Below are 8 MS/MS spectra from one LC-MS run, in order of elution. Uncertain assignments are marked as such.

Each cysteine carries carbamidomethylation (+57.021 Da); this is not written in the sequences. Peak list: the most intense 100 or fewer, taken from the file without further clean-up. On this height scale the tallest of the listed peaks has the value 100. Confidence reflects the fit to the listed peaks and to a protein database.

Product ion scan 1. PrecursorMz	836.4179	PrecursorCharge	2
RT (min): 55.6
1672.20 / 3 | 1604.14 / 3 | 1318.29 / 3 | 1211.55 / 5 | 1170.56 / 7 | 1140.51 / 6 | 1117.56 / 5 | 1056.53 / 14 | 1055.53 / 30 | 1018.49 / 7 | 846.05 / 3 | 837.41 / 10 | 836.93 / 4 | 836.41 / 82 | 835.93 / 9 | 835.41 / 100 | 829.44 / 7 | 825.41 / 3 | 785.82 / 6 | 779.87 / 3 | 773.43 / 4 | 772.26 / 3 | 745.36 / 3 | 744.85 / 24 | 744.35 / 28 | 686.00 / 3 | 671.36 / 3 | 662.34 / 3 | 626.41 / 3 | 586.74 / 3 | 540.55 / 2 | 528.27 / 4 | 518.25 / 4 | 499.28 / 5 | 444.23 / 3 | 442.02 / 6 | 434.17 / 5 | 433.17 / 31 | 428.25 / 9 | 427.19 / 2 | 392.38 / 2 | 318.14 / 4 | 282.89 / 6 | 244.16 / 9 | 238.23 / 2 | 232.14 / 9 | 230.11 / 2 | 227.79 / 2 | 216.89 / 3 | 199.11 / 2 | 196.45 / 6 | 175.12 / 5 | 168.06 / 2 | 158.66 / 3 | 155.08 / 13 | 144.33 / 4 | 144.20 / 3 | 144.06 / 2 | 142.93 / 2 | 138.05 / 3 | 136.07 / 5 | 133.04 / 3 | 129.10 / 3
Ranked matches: none found
Precursor neutral mass: 1670.821 Da

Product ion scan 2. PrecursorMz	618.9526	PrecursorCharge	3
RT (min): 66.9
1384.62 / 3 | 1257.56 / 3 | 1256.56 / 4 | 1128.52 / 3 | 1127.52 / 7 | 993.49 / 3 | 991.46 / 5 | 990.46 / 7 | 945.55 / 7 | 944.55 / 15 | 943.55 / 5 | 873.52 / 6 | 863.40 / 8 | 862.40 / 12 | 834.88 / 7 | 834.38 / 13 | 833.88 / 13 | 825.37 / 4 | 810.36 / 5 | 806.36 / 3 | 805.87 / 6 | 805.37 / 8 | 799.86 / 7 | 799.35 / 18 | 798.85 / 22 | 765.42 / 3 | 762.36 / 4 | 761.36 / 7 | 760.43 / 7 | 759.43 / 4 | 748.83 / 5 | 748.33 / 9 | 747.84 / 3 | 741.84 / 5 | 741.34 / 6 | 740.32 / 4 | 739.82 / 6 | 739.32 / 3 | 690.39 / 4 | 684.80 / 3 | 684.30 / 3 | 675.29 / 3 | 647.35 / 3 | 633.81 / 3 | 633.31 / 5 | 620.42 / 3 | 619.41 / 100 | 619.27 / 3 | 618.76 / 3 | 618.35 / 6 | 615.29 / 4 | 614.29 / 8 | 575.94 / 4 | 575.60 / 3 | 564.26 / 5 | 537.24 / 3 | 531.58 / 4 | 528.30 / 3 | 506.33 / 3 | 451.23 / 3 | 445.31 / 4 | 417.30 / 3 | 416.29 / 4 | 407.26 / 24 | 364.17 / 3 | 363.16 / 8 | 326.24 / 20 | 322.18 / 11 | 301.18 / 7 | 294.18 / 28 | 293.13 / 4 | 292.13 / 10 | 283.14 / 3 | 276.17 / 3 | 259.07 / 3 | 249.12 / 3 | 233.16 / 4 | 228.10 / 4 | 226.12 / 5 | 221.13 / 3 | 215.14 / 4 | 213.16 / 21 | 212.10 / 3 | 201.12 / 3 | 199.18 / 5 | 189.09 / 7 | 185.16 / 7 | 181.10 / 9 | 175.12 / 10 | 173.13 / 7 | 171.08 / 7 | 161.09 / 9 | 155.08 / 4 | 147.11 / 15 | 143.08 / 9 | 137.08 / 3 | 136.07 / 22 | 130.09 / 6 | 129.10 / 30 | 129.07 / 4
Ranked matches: unassigned
Precursor neutral mass: 1853.836 Da

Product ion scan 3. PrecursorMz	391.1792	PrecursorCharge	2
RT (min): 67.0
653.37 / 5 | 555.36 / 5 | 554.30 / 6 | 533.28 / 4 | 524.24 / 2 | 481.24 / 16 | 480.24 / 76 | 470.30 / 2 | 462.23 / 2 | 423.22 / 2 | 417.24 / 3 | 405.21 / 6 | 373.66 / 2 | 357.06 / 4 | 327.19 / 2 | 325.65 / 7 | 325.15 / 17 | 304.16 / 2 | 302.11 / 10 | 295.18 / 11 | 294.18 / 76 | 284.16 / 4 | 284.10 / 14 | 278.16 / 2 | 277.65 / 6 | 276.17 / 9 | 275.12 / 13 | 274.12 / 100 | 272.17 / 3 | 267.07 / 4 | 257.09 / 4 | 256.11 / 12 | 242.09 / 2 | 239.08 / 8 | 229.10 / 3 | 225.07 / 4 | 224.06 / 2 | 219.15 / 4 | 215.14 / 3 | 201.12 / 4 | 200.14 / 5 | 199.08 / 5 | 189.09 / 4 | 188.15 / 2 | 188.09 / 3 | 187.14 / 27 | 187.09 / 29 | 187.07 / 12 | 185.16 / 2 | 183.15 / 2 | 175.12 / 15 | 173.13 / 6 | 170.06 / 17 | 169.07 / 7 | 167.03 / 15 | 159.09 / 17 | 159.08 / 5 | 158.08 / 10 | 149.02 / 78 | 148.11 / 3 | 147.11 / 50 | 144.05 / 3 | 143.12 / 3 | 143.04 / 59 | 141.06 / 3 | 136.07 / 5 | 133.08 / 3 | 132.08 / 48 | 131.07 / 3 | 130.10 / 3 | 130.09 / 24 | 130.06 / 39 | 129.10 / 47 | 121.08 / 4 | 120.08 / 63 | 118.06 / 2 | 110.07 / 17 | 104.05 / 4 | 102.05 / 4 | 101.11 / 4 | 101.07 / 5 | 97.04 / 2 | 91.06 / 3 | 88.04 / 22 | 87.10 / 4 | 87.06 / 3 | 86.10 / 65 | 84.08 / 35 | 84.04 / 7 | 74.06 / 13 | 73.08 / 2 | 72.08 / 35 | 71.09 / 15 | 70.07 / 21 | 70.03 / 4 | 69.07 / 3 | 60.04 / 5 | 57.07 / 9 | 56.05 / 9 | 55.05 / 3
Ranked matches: no peptide assigned
Precursor neutral mass: 780.344 Da

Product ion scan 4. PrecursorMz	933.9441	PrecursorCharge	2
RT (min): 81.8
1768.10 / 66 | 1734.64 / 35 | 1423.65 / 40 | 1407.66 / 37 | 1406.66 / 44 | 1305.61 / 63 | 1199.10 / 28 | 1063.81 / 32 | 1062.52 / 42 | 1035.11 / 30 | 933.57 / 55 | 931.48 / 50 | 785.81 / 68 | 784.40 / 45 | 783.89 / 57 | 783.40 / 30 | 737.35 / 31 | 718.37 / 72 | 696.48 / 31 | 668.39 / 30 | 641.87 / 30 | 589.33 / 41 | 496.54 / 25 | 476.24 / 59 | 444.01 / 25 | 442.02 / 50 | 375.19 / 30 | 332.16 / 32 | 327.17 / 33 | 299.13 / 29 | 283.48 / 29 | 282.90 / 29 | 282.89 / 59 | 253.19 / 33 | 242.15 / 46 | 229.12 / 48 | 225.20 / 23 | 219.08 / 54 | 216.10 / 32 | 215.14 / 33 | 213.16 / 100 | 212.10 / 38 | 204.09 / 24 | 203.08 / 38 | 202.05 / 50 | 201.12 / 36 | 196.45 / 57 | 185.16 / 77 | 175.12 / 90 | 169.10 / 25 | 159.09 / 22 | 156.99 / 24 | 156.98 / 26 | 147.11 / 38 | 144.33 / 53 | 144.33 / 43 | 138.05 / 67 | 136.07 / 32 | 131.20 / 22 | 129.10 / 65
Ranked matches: no reliable match
Precursor neutral mass: 1865.874 Da

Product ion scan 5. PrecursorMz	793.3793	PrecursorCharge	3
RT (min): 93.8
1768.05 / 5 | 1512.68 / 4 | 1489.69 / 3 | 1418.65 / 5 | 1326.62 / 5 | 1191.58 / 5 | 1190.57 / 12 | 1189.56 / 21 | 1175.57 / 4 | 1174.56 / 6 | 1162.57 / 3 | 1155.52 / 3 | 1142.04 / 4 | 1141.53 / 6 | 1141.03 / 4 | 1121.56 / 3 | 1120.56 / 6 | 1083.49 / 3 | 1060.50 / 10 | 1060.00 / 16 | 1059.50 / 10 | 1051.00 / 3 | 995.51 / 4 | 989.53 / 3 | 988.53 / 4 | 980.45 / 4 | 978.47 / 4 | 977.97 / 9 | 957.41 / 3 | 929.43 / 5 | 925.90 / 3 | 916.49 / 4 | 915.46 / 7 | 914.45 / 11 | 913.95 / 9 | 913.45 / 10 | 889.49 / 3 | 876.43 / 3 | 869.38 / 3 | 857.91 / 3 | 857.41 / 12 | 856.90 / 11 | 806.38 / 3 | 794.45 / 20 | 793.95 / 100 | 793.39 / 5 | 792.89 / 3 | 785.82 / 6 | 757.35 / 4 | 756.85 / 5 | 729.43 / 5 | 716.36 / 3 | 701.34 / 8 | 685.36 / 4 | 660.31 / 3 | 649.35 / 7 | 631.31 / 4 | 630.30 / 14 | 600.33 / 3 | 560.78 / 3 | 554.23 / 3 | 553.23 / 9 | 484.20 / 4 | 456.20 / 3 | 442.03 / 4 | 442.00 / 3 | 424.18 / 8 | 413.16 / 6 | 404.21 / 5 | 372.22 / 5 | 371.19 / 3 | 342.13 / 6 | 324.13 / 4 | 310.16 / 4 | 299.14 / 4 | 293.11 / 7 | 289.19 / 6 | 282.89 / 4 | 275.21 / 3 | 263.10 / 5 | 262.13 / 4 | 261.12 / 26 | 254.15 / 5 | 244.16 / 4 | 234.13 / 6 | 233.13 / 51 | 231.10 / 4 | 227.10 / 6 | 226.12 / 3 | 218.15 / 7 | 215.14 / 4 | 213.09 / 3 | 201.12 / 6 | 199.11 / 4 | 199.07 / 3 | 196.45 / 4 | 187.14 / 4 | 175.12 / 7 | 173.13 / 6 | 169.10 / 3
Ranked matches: unknown
Precursor neutral mass: 2377.116 Da

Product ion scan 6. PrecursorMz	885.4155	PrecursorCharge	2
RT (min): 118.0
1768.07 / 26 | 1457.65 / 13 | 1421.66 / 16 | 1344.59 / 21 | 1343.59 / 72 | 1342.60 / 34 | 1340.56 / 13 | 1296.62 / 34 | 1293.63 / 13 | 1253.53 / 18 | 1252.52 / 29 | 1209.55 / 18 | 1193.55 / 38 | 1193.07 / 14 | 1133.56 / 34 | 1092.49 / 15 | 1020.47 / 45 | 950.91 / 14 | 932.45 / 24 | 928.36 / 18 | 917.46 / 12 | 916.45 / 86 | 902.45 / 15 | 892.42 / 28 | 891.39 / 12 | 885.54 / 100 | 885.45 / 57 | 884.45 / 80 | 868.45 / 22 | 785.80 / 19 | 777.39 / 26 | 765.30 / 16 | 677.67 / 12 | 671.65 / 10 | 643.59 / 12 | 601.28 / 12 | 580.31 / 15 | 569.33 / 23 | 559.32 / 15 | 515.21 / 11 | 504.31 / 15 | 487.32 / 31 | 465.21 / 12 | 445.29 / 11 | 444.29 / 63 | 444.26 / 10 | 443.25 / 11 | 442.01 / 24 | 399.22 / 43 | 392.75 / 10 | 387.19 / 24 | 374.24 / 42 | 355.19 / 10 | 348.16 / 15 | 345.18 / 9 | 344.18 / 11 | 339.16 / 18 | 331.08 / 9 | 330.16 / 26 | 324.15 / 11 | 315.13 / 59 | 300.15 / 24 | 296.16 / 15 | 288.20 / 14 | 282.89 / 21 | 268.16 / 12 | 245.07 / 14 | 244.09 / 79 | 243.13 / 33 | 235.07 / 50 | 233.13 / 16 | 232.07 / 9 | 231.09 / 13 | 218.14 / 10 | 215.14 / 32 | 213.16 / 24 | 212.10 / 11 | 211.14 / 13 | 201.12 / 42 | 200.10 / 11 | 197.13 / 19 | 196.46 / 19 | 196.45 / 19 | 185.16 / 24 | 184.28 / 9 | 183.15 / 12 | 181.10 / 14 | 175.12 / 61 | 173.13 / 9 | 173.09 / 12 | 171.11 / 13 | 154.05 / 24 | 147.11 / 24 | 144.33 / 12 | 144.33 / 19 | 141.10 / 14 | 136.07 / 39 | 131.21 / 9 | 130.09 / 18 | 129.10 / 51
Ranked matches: {"ELACYLQDCESLIR": "98%"}
Theoretical neutral mass: 1768.8124 Da
Intensity explained: 15%
Protein: Microtubule actin crosslinking factor 1 (MACF1, A0A671XC21)
Residues: 501-514
Precursor neutral mass: 1768.816 Da
What each peak is: 175.12 is y1 | 288.20 is y2 | 777.39 is y6 | 892.42 is y7 | 1020.47 is y8 | 1133.56 is y9 | 1296.62 is y10 | 243.13 is b2 | 296.16 is b3-H2O | 215.14 is a2 | 136.07 is imm Y

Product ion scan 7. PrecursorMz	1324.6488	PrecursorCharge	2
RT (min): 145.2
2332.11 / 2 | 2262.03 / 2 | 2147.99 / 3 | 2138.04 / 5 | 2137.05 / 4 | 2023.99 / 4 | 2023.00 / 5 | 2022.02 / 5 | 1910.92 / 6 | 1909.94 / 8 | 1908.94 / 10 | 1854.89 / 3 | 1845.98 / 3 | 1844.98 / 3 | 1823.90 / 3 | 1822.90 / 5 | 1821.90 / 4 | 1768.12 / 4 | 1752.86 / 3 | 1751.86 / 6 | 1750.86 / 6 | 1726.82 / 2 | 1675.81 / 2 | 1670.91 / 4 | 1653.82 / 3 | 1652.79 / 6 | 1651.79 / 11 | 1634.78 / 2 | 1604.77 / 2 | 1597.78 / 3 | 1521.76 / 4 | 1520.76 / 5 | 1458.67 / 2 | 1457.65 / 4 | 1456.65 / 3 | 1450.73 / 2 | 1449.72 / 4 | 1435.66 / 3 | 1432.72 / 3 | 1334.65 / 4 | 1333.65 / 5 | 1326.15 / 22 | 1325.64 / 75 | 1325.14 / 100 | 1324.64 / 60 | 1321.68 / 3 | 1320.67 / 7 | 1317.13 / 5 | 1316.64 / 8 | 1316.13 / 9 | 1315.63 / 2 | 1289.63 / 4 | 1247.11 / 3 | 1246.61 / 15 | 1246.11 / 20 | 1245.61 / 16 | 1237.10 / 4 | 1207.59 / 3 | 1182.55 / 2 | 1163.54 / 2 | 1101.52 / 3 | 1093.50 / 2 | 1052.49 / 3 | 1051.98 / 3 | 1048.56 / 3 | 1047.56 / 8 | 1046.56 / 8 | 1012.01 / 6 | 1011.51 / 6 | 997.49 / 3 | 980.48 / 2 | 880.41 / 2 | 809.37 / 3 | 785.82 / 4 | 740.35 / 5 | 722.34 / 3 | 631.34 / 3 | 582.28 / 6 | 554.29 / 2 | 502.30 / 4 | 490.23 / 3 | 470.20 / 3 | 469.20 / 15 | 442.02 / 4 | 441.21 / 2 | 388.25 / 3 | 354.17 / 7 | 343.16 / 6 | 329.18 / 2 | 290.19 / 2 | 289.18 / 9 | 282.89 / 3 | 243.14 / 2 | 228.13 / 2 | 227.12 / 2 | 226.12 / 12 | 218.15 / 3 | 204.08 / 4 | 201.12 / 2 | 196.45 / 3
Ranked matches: unidentified
Precursor neutral mass: 2647.283 Da

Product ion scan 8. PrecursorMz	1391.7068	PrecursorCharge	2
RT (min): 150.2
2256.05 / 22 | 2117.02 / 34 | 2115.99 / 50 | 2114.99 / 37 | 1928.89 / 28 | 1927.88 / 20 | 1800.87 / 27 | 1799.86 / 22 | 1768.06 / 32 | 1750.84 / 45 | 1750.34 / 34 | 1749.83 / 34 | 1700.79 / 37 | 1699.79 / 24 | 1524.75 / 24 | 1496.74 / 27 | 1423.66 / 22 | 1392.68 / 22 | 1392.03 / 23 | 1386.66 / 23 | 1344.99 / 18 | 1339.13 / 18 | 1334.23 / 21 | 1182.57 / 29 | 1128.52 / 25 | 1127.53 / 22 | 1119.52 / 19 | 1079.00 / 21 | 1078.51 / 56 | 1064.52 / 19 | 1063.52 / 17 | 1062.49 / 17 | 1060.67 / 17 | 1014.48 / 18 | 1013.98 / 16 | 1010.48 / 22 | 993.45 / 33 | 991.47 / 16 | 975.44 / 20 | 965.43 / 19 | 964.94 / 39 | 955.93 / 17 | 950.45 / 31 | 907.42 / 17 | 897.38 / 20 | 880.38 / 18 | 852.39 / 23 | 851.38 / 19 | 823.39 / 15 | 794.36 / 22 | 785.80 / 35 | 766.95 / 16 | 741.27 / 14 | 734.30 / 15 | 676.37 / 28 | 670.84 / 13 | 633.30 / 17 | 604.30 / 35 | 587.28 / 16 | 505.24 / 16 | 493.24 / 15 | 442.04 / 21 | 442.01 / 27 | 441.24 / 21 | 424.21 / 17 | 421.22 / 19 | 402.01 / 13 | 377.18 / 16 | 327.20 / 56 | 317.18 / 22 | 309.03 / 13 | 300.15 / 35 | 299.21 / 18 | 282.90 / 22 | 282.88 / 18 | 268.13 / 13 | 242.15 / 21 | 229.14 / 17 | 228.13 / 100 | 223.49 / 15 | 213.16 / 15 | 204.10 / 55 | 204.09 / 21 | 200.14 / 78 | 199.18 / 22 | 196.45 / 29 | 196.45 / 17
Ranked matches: {"NIVNYQGEMLLQGVHDDVEVVLLQG": "90%"}
Theoretical neutral mass: 2781.4007 Da
Intensity explained: 25%
Protein: Costars family protein ABRACL (ABRACL, A0A671VU70)
Residues: 57-81
Precursor neutral mass: 2781.399 Da
What each peak is: 204.10 is y2 | 317.18 is y3 | 228.13 is b2 | 327.20 is b3 | 441.24 is b4 | 604.30 is b5 | 1127.53 is b20^2+ | 300.15 is y3-NH3 | 424.21 is b4-NH3 | 587.28 is b5-NH3 | 1386.66 is b12-NH3 | 200.14 is a2 | 299.21 is a3 | 377.18 is internal-VNY | 505.24 is internal-VNYQ | 229.14 is b2 M+1

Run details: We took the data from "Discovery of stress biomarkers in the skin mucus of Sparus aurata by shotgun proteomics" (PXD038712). The analysed material came from Sparus aurata. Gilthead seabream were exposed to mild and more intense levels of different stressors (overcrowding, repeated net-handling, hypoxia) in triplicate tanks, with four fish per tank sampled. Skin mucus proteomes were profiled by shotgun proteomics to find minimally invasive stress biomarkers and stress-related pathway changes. The sample: material: skin mucus; treatment: repeated net-handling. Digested with trypsin. Spectrometer: Q Exactive.